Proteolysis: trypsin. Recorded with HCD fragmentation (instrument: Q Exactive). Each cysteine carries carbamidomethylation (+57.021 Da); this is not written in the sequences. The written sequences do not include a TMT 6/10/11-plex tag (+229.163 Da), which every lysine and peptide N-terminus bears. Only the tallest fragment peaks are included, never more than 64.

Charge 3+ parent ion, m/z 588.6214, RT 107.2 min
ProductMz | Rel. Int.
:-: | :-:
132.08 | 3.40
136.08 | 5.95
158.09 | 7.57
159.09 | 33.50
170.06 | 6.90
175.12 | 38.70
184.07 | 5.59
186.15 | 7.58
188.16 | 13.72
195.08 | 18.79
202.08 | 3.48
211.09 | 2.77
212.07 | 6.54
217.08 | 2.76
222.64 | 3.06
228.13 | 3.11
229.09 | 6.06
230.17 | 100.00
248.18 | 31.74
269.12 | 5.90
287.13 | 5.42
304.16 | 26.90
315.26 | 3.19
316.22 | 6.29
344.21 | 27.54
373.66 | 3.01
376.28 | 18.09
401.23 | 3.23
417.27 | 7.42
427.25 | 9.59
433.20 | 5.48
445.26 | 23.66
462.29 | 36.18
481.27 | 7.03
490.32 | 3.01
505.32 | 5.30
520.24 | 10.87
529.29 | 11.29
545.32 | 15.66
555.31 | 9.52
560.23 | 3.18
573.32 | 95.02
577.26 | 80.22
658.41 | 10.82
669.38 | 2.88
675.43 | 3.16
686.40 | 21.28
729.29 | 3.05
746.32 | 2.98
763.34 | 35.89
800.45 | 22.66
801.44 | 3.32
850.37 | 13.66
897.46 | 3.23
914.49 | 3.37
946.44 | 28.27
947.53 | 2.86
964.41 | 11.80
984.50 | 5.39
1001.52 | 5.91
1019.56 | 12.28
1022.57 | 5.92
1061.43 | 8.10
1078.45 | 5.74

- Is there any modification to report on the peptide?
  None.

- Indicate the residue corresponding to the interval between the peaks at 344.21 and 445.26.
  For a gap of 101.05, the match is threonine (T), with residue mass 101.05.

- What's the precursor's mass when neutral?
  In daltons, 1762.842, from (m/z − 1.00728) × 3.

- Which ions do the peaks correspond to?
  175.12: y1 +R | 304.16: y2 +E | 433.20: y3 +E | 520.24: y4 +S | 577.26: y5 +G | 763.34: y6 +W | 850.37: y7 +S | 964.41: y8 +N | 1078.45: y9 +N | 344.21: b1 +N | 445.26: b2 +T | 573.32: b3 +Q | 686.40: b4 +I | 800.45: b5 +N | 914.49: b6 +N | 1001.52: b7 +S | 158.09: y1-NH3 | 287.13: y2-NH3 | 560.23: y5-NH3 | 746.32: y6-NH3 | 373.66: y6-NH3(2+) | 1061.43: y9-NH3 | 427.25: b2-H2O | 555.31: b3-H2O | 669.38: b4-NH3 | 897.46: b6-NH3 | 984.50: b7-NH3 | 316.22: a1 | 417.27: a2 | 545.32: a3 | 658.41: a4 | 184.07: int NS-H2O | 202.08: int NS | 217.08: int SE | 228.13: int IN | 229.09: int NN | 159.09: imm. W | 230.17: intact tag

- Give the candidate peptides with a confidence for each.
  1. NTQINNSWGSEER [99%]

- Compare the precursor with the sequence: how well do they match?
  Calculation gives m/z 588.6219, hence an error of -0.8 ppm.

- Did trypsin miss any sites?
  Zero.

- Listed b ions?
  b1, b2, b3, b4, b5, b6 and b7.

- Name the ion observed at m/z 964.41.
  For m/z 964.41, the assignment is y8: the last 8 residues (NSWGSEER), charge 1+.